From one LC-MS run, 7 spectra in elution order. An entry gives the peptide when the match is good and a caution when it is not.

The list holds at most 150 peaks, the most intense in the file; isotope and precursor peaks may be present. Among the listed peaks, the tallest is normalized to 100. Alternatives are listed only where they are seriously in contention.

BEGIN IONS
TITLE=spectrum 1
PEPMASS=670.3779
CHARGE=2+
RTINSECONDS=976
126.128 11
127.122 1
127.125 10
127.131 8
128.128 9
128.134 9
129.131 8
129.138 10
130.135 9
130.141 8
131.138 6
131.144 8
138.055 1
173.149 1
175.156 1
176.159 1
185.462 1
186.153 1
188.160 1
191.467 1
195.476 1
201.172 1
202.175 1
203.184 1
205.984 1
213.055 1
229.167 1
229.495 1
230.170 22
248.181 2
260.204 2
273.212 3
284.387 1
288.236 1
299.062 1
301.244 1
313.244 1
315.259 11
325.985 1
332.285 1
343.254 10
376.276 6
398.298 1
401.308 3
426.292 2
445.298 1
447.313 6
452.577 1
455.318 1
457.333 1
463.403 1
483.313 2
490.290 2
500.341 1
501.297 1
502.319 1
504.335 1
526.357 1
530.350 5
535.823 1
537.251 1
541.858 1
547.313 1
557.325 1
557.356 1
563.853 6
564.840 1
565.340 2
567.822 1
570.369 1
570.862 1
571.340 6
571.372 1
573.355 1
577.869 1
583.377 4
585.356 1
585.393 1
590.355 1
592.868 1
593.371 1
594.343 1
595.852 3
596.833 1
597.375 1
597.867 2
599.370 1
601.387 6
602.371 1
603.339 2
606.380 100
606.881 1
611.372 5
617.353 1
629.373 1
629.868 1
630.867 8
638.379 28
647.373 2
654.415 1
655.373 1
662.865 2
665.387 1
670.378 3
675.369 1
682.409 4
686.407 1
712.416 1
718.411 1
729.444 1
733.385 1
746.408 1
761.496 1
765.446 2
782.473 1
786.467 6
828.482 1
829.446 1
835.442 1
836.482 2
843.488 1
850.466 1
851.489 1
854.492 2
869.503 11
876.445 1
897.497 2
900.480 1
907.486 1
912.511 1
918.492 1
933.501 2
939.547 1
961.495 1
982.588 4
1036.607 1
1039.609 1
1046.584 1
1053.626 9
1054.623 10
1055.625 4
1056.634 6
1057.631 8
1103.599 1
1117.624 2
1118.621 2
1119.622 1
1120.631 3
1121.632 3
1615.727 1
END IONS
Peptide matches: {"(+229.16)-LM(+15.99)GQAM(+15.99)AK(+229.16)": "90%"}
Peak identities: 638.379: precursor-CH4SO^2 | 230.170: whole tag | 126.128: reporter | 315.259: a1 | 343.254: b1 | 127.125: reporter | 129.138: reporter | 128.134: reporter | 128.128: reporter | 130.135: reporter | 127.131: reporter | 131.144: reporter | 130.141: reporter | 129.131: reporter | 131.138: reporter | 601.387: y4-CH4SO | 786.467: y6-CH4SO | 376.276: y1 | 447.313: y2 | 530.350: y3-CH4SO | 611.372: b4-CH4SO | 682.409: b5-CH4SO | 670.378: precursor^2 | 933.501: y7-CH4SO | 426.292: b2-CH4SO | 647.373: y4-H2O | 490.290: b2 | 483.313: b3-CH4SO | 850.466: y6 | 675.369: b4 | 746.408: b5 | 829.446: b6-CH4SO | 729.444: y5-CH4SO | 665.387: y4 | 900.480: b7-CH4SO | 718.411: a5 | 127.122: reporter | 547.313: b3 | 594.343: y3

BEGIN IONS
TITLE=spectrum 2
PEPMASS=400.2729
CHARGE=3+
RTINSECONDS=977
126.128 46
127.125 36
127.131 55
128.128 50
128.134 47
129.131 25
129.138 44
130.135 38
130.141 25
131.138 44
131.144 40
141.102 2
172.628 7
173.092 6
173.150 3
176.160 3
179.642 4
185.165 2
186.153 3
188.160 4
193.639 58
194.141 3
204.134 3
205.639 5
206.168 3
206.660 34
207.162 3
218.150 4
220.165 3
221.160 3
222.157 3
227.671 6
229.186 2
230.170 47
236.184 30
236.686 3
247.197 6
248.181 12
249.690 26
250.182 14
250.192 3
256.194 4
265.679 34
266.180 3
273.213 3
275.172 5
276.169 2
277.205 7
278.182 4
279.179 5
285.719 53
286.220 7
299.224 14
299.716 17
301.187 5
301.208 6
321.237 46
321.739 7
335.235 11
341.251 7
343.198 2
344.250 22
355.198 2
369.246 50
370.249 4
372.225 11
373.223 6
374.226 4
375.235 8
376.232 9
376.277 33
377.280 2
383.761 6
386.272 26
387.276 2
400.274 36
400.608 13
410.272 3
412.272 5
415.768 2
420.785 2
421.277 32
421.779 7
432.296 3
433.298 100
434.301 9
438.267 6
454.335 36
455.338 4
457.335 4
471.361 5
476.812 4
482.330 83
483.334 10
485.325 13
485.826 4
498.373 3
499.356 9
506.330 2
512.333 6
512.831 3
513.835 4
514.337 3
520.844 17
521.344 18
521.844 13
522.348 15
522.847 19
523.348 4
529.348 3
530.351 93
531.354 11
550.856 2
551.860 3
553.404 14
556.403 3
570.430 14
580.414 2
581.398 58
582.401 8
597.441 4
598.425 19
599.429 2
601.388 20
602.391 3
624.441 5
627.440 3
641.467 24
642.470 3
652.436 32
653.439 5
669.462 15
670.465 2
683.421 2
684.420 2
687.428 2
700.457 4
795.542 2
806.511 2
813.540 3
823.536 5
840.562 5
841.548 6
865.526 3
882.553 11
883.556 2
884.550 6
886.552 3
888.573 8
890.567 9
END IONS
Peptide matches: no confident match

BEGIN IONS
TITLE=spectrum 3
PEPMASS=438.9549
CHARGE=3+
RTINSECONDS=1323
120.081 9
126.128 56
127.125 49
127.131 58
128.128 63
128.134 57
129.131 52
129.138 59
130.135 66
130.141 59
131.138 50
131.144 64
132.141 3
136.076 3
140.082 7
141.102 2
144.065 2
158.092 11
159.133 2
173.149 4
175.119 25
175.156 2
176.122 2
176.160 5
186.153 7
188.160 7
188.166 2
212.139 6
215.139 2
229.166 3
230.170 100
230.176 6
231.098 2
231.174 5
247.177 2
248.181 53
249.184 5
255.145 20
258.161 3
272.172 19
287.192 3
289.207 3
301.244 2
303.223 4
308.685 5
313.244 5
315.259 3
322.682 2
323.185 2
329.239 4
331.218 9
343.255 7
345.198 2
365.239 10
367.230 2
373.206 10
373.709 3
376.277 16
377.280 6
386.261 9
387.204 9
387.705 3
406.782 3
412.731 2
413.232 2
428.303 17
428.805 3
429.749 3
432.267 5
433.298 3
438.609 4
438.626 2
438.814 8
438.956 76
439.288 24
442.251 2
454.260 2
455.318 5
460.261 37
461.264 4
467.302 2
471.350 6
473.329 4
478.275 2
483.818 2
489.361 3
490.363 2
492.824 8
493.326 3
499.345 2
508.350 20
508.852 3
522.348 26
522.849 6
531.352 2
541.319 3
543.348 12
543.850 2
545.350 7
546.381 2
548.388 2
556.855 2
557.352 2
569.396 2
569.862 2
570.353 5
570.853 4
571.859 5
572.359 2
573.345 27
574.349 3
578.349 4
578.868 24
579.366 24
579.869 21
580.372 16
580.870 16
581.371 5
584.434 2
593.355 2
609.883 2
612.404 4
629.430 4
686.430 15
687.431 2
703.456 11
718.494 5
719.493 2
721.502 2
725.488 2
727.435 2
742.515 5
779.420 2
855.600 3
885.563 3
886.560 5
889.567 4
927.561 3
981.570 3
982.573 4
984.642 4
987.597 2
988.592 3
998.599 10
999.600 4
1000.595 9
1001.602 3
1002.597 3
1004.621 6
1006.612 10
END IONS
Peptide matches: {"(+229.16)-TELLK(+229.16)PR": "90%"}
Peak identities: 230.170: whole tag | 438.956: precursor^3 | 130.135: reporter | 131.144: reporter | 128.128: reporter | 129.138: reporter | 130.141: reporter | 127.131: reporter | 128.134: reporter | 126.128: reporter | 129.131: reporter | 131.138: reporter | 127.125: reporter | 460.261: b2 | 573.345: b3 | 522.348: b5^2 | 175.119: y1 | 439.288: precursor^3 iso1 | 255.145: y2-NH3 | 272.172: y2 | 428.303: y5^2 | 686.430: b4 | 158.092: y1-NH3 | 331.218: b1 | 492.824: y6^2 | 545.350: a3 | 522.849: b5^2 iso1 | 231.174: whole tag iso1 | 742.515: y4 | 432.267: a2 | 461.264: b2 iso1 | 612.404: y3-NH3 | 303.223: a1 | 984.642: y6 | 629.430: y3 | 574.349: b3 iso1 | 428.805: y5^2 iso1 | 493.326: y6^2 iso1 | 132.141: reporter iso1 | 855.600: y5 | 483.818: y6-H2O^2 | 584.434: int(LLK(+229.16)) | 725.488: y4-NH3 | 687.431: b4 iso1 | 176.122: y1 iso1 | 442.251: b2-H2O

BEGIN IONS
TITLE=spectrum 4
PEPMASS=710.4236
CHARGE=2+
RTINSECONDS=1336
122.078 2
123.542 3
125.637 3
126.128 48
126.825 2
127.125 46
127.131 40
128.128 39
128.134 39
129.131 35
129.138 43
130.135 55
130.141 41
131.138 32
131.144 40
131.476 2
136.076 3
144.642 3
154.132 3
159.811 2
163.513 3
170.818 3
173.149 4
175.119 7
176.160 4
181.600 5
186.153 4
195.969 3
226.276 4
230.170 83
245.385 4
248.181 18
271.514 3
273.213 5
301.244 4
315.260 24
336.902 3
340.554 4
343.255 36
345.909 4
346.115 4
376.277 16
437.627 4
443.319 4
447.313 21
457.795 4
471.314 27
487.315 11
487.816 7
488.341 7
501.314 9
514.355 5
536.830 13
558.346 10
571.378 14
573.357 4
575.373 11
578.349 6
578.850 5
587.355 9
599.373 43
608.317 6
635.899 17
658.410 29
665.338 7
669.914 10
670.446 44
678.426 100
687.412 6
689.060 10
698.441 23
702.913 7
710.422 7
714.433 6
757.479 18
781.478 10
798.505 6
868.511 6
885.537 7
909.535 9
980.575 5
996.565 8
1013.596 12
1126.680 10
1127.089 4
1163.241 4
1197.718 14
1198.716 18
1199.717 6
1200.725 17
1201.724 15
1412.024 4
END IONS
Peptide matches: {"(+229.16)-LQQVM(+15.99)QAK(+229.16)": "90%"}
Peak identities: 678.426: precursor-CH4SO^2 | 230.170: whole tag | 130.135: reporter | 126.128: reporter | 127.125: reporter | 670.446: a4 | 599.373: b3 | 129.138: reporter | 130.141: reporter | 131.144: reporter | 127.131: reporter | 128.134: reporter | 128.128: reporter | 343.255: b1 | 129.131: reporter | 131.138: reporter | 658.410: y4-CH4SO | 471.314: b2 | 315.260: a1 | 698.441: b4 | 447.313: y2 | 757.479: y5-CH4SO | 376.277: y1 | 571.378: a3 | 1013.596: y7-CH4SO | 575.373: y3 | 781.478: b5-CH4SO | 558.346: y3-NH3 | 909.535: b6-CH4SO | 885.537: y6-CH4SO | 710.422: precursor^2 | 980.575: b7-CH4SO | 443.319: a2

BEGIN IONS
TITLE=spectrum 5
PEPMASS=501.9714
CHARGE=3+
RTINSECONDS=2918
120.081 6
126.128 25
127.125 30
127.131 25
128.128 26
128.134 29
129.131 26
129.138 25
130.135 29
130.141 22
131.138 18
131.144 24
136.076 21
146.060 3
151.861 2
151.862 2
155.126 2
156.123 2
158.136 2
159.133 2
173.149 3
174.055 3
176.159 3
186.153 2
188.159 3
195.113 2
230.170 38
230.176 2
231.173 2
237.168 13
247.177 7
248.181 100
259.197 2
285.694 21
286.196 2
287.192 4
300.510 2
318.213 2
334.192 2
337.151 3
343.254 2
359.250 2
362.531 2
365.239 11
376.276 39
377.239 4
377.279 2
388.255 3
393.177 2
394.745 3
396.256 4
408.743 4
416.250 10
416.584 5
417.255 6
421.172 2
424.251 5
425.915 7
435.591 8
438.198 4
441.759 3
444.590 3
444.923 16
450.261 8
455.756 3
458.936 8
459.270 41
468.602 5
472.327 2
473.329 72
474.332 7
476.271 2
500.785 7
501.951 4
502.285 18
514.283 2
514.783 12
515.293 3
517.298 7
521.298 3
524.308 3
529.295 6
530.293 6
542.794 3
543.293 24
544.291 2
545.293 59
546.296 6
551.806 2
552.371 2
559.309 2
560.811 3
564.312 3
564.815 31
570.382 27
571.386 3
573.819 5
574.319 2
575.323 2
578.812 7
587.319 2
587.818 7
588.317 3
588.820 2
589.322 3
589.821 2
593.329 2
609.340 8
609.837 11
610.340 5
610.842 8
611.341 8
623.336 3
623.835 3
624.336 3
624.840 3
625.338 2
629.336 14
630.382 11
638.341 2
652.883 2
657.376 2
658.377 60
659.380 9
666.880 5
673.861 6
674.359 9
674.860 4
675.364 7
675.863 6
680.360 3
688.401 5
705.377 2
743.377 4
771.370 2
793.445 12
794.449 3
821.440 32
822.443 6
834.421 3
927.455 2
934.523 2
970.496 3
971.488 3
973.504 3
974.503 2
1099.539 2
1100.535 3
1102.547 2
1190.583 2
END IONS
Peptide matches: {"(+229.16)-WELYIPPK(+229.16)": "90%"}
Peak identities: 473.329: y2 | 658.377: b3 | 545.293: b2 | 376.276: y1 | 230.170: whole tag | 821.440: b4 | 127.125: reporter | 130.135: reporter | 128.134: reporter | 570.382: y3 | 129.131: reporter | 128.128: reporter | 129.138: reporter | 127.131: reporter | 126.128: reporter | 131.144: reporter | 130.141: reporter | 285.694: y3^2 | 136.076: imm Y | 131.138: reporter | 237.168: y2^2 | 793.445: a4 | 630.382: a3 | 416.250: b1 | 659.380: b3 iso1 | 517.298: a2 | 474.332: y2 iso1 | 822.443: b4 iso1 | 417.255: b1 iso1 | 546.296: b2 iso1 | 388.255: a1 | 571.386: y3 iso1 | 794.449: a4 iso1 | 934.523: b5 | 377.279: y1 iso1 | 552.371: y3-H2O | 231.173: whole tag iso1 | 286.196: y3^2 iso1 | 359.250: y1-NH3

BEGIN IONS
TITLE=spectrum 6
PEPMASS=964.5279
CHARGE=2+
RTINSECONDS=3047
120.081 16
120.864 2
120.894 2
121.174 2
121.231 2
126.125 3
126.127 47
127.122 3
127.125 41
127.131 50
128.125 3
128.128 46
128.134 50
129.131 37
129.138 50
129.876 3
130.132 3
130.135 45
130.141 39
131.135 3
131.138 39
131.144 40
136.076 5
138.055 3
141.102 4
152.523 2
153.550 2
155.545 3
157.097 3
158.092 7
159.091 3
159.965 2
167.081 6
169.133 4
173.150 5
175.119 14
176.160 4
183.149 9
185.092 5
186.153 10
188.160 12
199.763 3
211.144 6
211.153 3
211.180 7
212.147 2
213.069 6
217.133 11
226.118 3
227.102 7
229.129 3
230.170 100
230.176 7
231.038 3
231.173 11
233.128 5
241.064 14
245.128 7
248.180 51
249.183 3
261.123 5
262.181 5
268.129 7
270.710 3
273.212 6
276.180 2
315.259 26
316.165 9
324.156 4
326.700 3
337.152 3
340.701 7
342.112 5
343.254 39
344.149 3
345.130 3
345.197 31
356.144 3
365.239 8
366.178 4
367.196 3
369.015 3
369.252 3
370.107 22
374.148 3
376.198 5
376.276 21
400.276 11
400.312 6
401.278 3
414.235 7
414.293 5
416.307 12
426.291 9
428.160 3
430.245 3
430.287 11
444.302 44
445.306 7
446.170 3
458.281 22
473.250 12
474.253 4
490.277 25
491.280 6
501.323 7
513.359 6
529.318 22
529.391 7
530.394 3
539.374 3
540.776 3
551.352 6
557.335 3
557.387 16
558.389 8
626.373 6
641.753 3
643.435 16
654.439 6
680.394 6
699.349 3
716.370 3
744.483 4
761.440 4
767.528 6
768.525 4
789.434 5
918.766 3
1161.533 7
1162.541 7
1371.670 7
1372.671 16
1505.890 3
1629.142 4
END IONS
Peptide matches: {"(+229.16)-LTLPIPSTC(+57.02)PEPFAR": "85%"}
Peak identities: 230.170: whole tag | 129.138: reporter | 127.131: reporter | 128.134: reporter | 126.127: reporter | 128.128: reporter | 130.135: reporter | 444.302: b2 | 127.125: reporter | 131.144: reporter | 343.254: b1 | 130.141: reporter | 131.138: reporter | 129.131: reporter | 315.259: a1 | 490.277: y4 | 120.081: imm F | 557.387: b3 | 175.119: y1 | 473.250: y4-NH3 | 416.307: a2 | 231.173: whole tag iso1 | 426.291: b2-H2O | 316.165: int(PFA) | 558.389: b3 iso1 | 529.391: a3 | 1161.533: y10 | 1371.670: y12 | 1162.541: y10 iso1 | 445.306: b2 iso1 | 158.092: y1-NH3 | 767.528: b5 | 654.439: b4 | 491.280: y4 iso1 | 376.198: y3-NH3 | 768.525: b5 iso1 | 474.253: y4-NH3 iso1 | 324.156: int(PEP) | 126.125: reporter | 699.349: y6-NH3 | 446.170: int(PSTC(+57.02)) | 530.394: a3 iso1 | 130.132: reporter | 716.370: y6 | 229.129: y2-NH3 | 131.135: reporter | 127.122: reporter | 539.374: b3-H2O | 128.125: reporter

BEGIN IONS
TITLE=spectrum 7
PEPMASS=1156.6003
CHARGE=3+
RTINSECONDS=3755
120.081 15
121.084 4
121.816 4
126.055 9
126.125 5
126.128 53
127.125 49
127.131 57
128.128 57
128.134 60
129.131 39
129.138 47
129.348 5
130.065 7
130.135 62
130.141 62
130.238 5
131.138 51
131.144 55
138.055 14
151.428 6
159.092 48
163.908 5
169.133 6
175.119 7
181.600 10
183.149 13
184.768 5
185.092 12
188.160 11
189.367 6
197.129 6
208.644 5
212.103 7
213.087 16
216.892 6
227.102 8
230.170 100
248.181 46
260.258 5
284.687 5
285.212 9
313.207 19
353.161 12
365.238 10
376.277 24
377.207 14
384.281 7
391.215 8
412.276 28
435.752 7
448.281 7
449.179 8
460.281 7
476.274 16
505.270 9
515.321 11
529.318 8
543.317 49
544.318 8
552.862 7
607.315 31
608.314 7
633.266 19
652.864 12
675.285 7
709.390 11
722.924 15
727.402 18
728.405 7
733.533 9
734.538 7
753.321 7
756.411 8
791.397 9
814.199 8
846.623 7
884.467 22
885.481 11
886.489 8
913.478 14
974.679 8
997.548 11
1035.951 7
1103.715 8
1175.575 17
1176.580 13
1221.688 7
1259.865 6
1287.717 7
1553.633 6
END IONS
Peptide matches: {"(+229.16)-M(+15.99)VMPSWFDLMGLSPDAPEDEAGIK(+229.16)K(+229.16)": "90%"}
Peak identities: 230.170: whole tag | 130.135: reporter | 130.141: reporter | 128.134: reporter | 127.131: reporter | 128.128: reporter | 131.144: reporter | 126.128: reporter | 131.138: reporter | 543.317: b3-CH4SO | 127.125: reporter | 159.092: imm W | 129.138: reporter | 129.131: reporter | 607.315: b3 | 412.276: b2-CH4SO | 376.277: y1 | 633.266: int(PSWFD) | 727.402: b5-CH4SO | 1175.575: b8-CH4SO | 476.274: b2 | 722.924: y9^2 | 120.081: imm F | 377.207: b1 | 913.478: b6-CH4SO | 1176.580: b8-CH4SO iso1 | 733.533: y2 | 791.397: b5 | 974.679: y5 | 544.318: b3-CH4SO iso1 | 1103.715: y6 | 449.179: int(WFD) | 734.538: y2 iso1 | 728.405: b5-CH4SO iso1 | 846.623: y3 | 608.314: b3 iso1 | 448.281: a2 | 126.125: reporter | 121.084: imm F iso1

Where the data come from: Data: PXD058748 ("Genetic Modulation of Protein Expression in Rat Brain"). Species of origin: Rattus norvegicus. Sample conditions: material: whole brain. Cleaved with trypsin. Spectra were recorded on Orbitrap Fusion using HCD fragmentation.